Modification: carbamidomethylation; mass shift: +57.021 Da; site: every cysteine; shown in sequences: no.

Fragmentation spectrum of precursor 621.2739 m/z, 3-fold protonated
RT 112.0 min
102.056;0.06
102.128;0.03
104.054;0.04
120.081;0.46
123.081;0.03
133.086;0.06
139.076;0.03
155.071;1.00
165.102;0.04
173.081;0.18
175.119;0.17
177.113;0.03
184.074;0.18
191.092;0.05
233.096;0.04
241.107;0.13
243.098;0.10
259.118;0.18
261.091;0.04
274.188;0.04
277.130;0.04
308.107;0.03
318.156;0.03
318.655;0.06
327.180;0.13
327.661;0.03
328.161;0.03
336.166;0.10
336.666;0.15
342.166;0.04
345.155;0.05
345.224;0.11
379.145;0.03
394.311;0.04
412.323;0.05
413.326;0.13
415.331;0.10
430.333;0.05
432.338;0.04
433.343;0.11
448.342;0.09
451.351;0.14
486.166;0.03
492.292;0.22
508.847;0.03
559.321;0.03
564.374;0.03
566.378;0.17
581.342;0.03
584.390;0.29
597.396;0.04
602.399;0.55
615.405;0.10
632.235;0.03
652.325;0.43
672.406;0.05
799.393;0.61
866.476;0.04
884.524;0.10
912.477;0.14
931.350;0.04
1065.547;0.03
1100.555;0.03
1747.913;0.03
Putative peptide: MEGN[Deamidated]AEESTLFCFAVR [0.75] / MEGNAEESTLFCFAVR via the M+1 peak [0.25]
A deamidated peptide is hard to tell from a heavier isotope of the unmodified one.
Source protein: Clathrin heavy chain 1 (CLTC, Q00610); Protein positions: 206-221; Observed mass: 1860.800 Da
Marked peaks for the leading candidate: 102.056 E immonium | 104.054 M immonium | 120.081 F immonium | 175.119 y1 | 233.096 a2 | 261.091 b2 | 274.188 y2 | 318.156 y5-NH3²⁺ | 345.224 y3 | 379.145 int(CFA) | 486.166 b5-H2O | 492.292 y4 | 652.325 y5 | 799.393 y6 | 912.477 y7 | 1100.555 y9

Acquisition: The material is from Homo sapiens. Experimental condition: material: kidney tissue; method: LC-MS/MS, Q Exactive HF. The proteins underwent trypsin digestion. Peptide fragmentation: HCD.